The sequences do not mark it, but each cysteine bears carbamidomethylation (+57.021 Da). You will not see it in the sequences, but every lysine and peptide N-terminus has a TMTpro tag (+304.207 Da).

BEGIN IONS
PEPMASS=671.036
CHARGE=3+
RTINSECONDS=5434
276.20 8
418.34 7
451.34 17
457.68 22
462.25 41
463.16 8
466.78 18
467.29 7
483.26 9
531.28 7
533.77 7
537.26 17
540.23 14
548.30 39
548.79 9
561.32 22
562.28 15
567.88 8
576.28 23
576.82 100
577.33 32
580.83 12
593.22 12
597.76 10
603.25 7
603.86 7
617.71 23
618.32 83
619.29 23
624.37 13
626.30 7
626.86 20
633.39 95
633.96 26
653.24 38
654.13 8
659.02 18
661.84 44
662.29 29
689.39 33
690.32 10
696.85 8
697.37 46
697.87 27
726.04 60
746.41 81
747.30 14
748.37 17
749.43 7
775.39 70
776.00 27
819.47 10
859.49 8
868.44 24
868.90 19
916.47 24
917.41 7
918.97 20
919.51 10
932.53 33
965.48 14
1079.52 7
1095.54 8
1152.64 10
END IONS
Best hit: IANDTLYGLGAGVWTR
Confidence: confident, 99%
Not ruled out: nothing close
Modifications: only the fixed ones; Theoretical neutral mass: 2010.0859 Da; Cleavages seen: 13 of 15; Taxon: Streptomyces formicae; Measured neutral mass: 2010.086 Da; Order not fixed by the main ion series: A2-N3, D4-T5
Peak identities:
m/z 276.20: y2
m/z 418.34: b1
m/z 462.25: y3
m/z 463.16: y3 M+1
m/z 531.28: y10-H2O(2+)
m/z 540.23: y10(2+)
m/z 548.30: b7(2+)
m/z 561.32: y4
m/z 567.88: b8-H2O(2+)
m/z 576.82: b8(2+)
m/z 603.25: b3
m/z 618.32: y5
m/z 619.29: y5 M+1
m/z 624.37: b9-H2O(2+)
m/z 633.39: b9(2+)
m/z 661.84: b10(2+)
m/z 689.39: y6
m/z 690.32: y6 M+1
m/z 697.37: b11(2+)
m/z 726.04: b12(2+)
m/z 746.41: y7
m/z 747.30: y7 M+1
m/z 775.39: b13(2+)
m/z 819.47: b5
m/z 859.49: y8
m/z 868.44: b14(2+)
m/z 916.47: y9
m/z 917.41: y9 M+1
m/z 918.97: b15(2+)
m/z 932.53: b6
m/z 1079.52: y10
m/z 1095.54: b7
m/z 1152.64: b8

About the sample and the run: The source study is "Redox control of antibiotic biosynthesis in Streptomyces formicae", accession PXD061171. organism=Streptomyces formicae. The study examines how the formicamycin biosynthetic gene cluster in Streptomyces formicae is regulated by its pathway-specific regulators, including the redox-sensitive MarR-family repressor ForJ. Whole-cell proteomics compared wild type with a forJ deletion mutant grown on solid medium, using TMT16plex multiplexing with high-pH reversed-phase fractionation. Experimental condition: material: whole-cell biomass; medium: SFM agar; time: 5 days growth. Peptides were produced with trypsin as the protease. The measurements used Orbitrap Eclipse as the mass spectrometer and CID for fragmentation. MS2 resolution: low (0.5 m/z tolerance).